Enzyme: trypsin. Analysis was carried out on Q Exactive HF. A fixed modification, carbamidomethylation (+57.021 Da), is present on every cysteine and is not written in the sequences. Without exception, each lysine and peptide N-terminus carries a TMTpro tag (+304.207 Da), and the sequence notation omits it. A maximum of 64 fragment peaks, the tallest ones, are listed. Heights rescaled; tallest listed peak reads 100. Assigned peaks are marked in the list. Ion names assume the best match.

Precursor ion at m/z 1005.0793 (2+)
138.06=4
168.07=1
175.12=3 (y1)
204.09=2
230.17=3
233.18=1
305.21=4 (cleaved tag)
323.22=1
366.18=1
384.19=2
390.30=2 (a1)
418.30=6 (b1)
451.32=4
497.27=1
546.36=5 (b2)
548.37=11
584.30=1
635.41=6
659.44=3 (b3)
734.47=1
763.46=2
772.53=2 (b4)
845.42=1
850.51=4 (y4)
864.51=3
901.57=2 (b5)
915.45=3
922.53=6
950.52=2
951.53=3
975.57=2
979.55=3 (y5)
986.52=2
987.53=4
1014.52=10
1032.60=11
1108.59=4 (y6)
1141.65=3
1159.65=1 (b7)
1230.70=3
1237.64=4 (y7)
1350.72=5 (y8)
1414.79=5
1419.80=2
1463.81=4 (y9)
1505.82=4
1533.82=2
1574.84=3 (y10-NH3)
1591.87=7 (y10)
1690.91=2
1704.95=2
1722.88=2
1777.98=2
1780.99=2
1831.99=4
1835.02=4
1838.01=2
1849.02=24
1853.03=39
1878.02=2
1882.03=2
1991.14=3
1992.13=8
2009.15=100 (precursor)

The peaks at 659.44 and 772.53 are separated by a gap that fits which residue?
The separation is 113.09, consistent with leucine or isoleucine (L/I) at residue mass 113.08.

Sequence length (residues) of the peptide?
11 amino acid residues.

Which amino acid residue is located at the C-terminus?
Arginine, i.e. R.

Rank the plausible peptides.
LQLLEEENKER
Reliability: 0.99
Could also be: n/a

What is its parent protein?
Mitochondrial fission factor (Mff, Q4KM98), residues 183 to 193; it is shared, with other genes numbering 1.